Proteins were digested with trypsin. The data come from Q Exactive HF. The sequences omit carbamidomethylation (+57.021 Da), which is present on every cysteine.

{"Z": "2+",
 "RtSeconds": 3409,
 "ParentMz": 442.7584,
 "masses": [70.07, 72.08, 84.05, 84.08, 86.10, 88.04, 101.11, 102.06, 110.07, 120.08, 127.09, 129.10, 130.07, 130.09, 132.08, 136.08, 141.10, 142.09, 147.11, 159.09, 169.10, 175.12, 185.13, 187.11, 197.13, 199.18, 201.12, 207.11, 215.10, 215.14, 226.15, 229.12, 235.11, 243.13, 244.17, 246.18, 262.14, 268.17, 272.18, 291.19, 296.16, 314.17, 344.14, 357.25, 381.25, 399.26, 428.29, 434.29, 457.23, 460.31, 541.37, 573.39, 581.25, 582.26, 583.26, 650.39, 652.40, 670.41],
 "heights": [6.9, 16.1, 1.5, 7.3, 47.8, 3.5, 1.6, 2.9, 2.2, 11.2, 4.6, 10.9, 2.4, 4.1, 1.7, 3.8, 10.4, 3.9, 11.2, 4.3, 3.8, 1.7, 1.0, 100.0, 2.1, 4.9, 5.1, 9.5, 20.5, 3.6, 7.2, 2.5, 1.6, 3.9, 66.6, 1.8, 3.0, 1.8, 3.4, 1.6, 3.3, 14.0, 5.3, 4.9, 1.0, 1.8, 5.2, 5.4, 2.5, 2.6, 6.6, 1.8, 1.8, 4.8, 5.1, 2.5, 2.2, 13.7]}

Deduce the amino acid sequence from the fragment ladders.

With m/z 442.7584 and charge 2+, the precursor has a neutral mass of 883.502 Da.

y ladder (C-terminus first), start = water + proton (19.018):
y1 147.11: +128.09 = K
y2 244.17: +97.06 = P
y3 357.25: +113.08 = L/I
y4 428.29: +71.04 = A
y5 541.37: +113.08 = L/I
y6 670.41: +129.04 = E
Interval from the last y ion to the full peptide (MH+): 214.10 = possibly D + V (order not shown)

The b series goes from the N-terminus, and its starting value is a proton (1.007):
b2 215.10: +214.09 = possibly D + V (order not shown)
b3 344.14: +129.04 = E
b4 457.23: +113.09 = L/I

Together the steps give <214.09>ELALPK, with each open stretch written as its mass. Read L as L or I.

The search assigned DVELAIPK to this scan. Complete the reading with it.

DV weighs 214.095, for the gap of 214.09.
The peptide's calculated mass is 883.501 Da.

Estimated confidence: very high
Fragment annotation:
- P immonium, 70.07
- V immonium, 72.08
- E-H2O immonium, 84.05
- K-NH3 immonium, 84.08
- L/I immonium, 86.10
- a_1+, 88.04
- K immonium, 101.11
- E immonium, 102.06
- y_1-H2O+, 129.10
- y_1-NH3+, 130.09
- y_1+, 147.11
- int LA, 185.13
- a_2+, 187.11
- int VE-CO, 201.12
- b_2+, 215.10
- int EL-CO, 215.14
- y_2-H2O+, 226.15
- int VE, 229.12
- int EL, 243.13
- y_2+, 244.17
- int ELA-H2O, 296.16
- int ELA, 314.17
- b_3+, 344.14
- y_3+, 357.25
- y_4+, 428.29
- b_4+, 457.23
- y_5+, 541.37
- y_6-H2O+, 652.40
- y_6+, 670.41